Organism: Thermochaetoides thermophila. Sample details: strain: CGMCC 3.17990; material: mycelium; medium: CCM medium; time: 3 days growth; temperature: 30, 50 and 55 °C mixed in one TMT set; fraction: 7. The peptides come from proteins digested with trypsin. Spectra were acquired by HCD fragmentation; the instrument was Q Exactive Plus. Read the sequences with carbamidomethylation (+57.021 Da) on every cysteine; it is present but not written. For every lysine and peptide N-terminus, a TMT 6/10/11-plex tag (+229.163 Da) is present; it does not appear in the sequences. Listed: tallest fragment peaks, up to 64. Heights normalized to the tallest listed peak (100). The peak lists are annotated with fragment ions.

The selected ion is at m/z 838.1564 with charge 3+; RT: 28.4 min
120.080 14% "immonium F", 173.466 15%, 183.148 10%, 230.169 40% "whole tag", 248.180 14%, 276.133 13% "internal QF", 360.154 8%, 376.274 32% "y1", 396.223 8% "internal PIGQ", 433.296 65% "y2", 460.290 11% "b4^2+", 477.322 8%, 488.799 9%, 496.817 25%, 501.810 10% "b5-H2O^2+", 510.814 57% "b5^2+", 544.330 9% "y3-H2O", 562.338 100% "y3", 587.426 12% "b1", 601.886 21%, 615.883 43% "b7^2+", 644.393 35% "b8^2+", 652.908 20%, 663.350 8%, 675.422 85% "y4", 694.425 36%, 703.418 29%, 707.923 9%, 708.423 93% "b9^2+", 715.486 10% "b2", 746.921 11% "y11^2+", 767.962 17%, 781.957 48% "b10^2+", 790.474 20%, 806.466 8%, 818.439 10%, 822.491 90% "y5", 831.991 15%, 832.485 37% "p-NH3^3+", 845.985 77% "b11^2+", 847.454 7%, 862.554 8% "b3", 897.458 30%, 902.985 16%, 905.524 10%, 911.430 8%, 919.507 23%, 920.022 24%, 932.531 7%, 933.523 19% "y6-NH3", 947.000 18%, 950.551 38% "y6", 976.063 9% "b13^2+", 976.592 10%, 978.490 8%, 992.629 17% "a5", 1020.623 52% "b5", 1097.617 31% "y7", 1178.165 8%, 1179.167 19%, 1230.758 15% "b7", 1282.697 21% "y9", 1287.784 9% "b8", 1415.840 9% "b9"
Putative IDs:
* KQFGTPIGQFQFIQ(deam)GK 0.99
Modifications: deamidation on Q14
Chemical formula: C110[13C]12H189N24[15N]3O29
Monoisotopic mass: 2511.4458 Da
Precursor error: +0.6 ppm
Matched intensity: 71%
Observed mass: 2511.447 Da